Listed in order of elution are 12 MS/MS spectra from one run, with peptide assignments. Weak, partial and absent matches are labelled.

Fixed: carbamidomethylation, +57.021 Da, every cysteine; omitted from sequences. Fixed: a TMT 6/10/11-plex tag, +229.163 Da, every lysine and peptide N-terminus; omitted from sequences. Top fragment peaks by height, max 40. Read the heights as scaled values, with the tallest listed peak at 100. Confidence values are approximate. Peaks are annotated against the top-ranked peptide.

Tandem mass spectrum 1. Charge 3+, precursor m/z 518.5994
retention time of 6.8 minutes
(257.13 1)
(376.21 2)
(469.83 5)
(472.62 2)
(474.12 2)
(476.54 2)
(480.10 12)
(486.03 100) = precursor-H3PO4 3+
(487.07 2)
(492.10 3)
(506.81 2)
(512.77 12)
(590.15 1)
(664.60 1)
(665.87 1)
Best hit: RGS[Phospho]GSESAHK
Chance of being right: 40%
Also possible: RGSGSES[Phospho]AHK (prob. 30%); RGSGS[Phospho]ESAHK (prob. 30%)
Same sequence; the site is what is uncertain.
Measured neutral mass: 1552.776 Da

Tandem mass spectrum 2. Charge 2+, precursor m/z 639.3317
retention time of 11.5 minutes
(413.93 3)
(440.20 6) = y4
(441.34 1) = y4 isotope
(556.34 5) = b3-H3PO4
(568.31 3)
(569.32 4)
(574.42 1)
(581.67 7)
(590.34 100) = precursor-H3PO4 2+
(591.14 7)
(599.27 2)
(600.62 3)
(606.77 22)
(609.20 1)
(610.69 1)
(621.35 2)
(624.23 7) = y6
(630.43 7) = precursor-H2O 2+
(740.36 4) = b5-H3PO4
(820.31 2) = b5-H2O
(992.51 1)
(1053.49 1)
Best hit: RTS[Phospho]PSPPAR
Chance of being right: 55%
Also possible: RTSPS[Phospho]PPAR (prob. 30%)
Same sequence; the site is what is uncertain.
Measured neutral mass: 1276.649 Da

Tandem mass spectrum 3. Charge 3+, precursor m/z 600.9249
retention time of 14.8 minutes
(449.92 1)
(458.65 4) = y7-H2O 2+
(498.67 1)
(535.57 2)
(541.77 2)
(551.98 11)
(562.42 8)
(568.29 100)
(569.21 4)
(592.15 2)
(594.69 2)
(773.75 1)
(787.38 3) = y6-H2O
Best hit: GNS[Phospho]PSDESEERER
Chance of being right: 35%
Also possible: GNSPSDES[Phospho]EERER (prob. 15%); GNSPS[Phospho]DESEERER (prob. 5%)
Same sequence; the site is what is uncertain.
Measured neutral mass: 1799.753 Da

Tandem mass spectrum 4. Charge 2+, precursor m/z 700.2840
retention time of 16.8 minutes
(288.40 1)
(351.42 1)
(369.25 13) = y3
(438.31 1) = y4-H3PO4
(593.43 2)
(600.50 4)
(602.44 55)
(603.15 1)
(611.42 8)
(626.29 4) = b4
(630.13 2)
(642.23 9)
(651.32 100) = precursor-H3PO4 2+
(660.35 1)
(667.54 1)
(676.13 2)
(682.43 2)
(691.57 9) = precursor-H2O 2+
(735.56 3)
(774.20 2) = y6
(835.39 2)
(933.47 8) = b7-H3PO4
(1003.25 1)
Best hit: S[Phospho]GGDTHS[Phospho]PPR
Chance of being right: 85%
Also possible: S[Phospho]GGDT[Phospho]HSPPR (prob. 10%)
Same sequence; the site is what is uncertain.
Monoisotopic mass: 1398.5533 Da
Intensity explained: 59%
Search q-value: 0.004
Measured neutral mass: 1398.553 Da

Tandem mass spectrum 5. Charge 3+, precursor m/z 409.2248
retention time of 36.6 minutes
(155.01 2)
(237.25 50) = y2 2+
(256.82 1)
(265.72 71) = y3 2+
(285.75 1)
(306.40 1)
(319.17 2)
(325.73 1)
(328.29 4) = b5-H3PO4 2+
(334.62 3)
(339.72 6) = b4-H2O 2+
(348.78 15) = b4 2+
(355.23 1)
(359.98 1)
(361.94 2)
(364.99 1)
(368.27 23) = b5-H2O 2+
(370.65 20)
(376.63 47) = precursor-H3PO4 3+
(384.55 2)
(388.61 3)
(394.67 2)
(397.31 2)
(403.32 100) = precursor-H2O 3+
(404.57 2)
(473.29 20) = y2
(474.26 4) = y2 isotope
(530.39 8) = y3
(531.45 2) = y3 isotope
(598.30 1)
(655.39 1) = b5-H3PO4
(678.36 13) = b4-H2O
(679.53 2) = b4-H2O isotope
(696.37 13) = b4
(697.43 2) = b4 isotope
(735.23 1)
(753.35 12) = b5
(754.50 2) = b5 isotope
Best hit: TS[Phospho]PTGPK
Chance of being right: 75%
Also possible: T[Phospho]SPTGPK (prob. 10%)
Same sequence; the site is what is uncertain.
Measured neutral mass: 1224.653 Da

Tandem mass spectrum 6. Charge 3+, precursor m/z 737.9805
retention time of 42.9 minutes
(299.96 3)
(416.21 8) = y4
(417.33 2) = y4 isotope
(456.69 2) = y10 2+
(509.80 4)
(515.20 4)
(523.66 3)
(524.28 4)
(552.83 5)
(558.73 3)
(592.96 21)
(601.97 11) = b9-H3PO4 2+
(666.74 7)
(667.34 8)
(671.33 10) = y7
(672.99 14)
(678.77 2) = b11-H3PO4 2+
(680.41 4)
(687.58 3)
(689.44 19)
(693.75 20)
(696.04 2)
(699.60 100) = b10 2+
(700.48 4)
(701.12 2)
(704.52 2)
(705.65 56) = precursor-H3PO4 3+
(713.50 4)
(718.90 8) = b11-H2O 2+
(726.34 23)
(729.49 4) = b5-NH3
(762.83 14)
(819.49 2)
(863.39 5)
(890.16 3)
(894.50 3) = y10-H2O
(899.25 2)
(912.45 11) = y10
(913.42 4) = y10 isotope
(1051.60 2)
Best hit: SGERSGY[Phospho]SS[Phospho]PGSPGTPGSR
Chance of being right: 25%
Also possible: SGERS[Phospho]GYSS[Phospho]PGSPGTPGSR (prob. 25%); S[Phospho]GERSGYSS[Phospho]PGSPGTPGSR (prob. 15%); SGERSGYS[Phospho]S[Phospho]PGSPGTPGSR (prob. 10%)
Same sequence; the site is what is uncertain.
Measured neutral mass: 2210.920 Da

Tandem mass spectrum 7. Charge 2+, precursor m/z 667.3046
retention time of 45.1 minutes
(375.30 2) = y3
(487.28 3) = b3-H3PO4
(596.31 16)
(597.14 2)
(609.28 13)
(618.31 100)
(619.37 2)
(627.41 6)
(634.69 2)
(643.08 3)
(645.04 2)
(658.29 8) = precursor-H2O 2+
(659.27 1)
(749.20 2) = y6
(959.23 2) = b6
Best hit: STS[Phospho]MQDTVR
Chance of being right: 35%
Also possible: S[Phospho]TSMQDTVR (prob. 35%); ST[Phospho]SMQDTVR (prob. 20%)
Same sequence; the site is what is uncertain.
Measured neutral mass: 1332.595 Da

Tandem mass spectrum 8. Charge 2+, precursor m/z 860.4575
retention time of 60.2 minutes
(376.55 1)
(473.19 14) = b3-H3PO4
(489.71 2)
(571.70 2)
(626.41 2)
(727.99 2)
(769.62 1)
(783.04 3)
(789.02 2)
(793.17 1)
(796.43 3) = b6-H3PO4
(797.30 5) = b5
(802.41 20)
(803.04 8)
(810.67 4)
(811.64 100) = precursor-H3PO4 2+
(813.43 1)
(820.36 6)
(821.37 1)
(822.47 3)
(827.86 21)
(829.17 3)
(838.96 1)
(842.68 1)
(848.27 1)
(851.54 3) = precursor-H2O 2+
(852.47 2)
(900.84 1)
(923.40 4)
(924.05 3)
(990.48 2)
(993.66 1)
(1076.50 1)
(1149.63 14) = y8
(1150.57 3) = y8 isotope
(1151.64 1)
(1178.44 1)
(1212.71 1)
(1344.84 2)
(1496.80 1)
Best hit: SSS[Phospho]PEPVTHLK
Chance of being right: 85%
Also possible: S[Phospho]SSPEPVTHLK (prob. 10%); SS[Phospho]SPEPVTHLK (prob. 5%)
Same sequence; the site is what is uncertain.
Monoisotopic mass: 1718.9010 Da
Intensity explained: 57%
Measured neutral mass: 1718.900 Da

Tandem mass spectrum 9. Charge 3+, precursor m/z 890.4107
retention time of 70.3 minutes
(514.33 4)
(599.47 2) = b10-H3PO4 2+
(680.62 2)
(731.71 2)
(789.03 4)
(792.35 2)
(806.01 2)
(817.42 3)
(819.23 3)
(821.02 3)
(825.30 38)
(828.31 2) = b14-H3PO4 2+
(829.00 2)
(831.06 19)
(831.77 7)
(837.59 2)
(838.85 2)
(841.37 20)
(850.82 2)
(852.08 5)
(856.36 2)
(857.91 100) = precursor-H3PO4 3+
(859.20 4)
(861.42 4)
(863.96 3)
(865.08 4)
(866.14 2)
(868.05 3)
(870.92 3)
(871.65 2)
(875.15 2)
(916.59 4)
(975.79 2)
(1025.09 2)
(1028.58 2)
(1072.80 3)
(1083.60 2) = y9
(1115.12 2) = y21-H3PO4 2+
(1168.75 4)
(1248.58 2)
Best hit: LSYAGGRPPS[Phospho]YAGS[Phospho]PVHHAAER
Chance of being right: 40%
Also possible: LS[Phospho]YAGGRPPSYAGS[Phospho]PVHHAAER (prob. 35%)
Same sequence; the site is what is uncertain.
Measured neutral mass: 2668.210 Da

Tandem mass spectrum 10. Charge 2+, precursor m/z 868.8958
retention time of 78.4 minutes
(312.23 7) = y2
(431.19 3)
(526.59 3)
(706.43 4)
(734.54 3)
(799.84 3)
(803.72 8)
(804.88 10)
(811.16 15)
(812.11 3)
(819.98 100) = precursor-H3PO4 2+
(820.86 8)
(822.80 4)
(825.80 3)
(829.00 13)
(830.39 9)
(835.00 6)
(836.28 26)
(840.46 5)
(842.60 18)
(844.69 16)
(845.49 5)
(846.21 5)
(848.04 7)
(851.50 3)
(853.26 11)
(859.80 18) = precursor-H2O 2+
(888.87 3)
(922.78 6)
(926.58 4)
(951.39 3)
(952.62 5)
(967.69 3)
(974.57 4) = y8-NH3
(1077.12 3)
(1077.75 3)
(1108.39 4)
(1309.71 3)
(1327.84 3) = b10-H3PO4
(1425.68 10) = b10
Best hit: YSS[Phospho]VSNIYSDHR
Chance of being right: 20%
Also possible: YS[Phospho]SVSNIYSDHR (prob. 15%); YSSVSNIYS[Phospho]DHR (prob. 15%); YSSVS[Phospho]NIYSDHR (prob. 5%)
Same sequence; the site is what is uncertain.
Measured neutral mass: 1735.777 Da

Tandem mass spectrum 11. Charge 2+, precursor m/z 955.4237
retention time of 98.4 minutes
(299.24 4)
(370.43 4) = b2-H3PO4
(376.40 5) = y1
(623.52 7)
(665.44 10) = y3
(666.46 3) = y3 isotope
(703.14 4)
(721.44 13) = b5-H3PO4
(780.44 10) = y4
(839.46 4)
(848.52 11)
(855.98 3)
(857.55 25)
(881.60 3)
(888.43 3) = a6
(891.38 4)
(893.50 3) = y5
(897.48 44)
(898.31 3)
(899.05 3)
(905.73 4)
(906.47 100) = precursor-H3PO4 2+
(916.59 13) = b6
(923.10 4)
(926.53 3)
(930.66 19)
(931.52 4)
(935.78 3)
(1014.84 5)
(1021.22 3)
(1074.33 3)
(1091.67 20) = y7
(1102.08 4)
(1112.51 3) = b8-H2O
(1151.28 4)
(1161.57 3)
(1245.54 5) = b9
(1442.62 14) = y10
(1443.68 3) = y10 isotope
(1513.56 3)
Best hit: S[Phospho]APSS[Phospho]PTLDCEK
Chance of being right: 60%
Also possible: SAPS[Phospho]S[Phospho]PTLDCEK (prob. 20%); S[Phospho]APS[Phospho]SPTLDCEK (prob. 20%)
Same sequence; the site is what is uncertain.
Measured neutral mass: 1908.833 Da

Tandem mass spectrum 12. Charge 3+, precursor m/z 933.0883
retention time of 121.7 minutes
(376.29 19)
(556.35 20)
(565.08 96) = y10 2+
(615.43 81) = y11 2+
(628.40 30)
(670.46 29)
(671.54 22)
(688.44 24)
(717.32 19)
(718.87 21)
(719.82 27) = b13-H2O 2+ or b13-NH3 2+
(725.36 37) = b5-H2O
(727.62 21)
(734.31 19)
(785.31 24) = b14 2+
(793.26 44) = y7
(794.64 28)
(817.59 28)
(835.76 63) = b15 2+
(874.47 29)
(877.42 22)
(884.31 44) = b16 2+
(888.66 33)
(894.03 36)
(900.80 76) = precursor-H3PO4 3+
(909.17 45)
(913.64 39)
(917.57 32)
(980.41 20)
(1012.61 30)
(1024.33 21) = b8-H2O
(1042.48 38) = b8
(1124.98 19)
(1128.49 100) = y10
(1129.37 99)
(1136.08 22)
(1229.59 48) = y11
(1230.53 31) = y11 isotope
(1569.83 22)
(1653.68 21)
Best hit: SGTST[Phospho]PTTPGSTAITPGT[Phospho]PPSYSSR
Chance of being right: 20%
Also possible: SGTS[Phospho]TPTTPGSTAITPGT[Phospho]PPSYSSR (prob. 10%); SGT[Phospho]STPTTPGSTAITPGT[Phospho]PPSYSSR (prob. 10%); S[Phospho]GTSTPTTPGSTAITPGT[Phospho]PPSYSSR (prob. 5%)
Same sequence; the site is what is uncertain.
Measured neutral mass: 2796.243 Da

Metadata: The specimen is from Mus musculus. Sample conditions: material: striatum; treatment: L-DOPA; extract: phosphopeptide enrichment (Fe-NTA). Digestion protease: trypsin. Tandem mass spectra were obtained on Orbitrap Fusion by means of CID fragmentation. Fragment masses are of low resolution, good to about 0.5 m/z.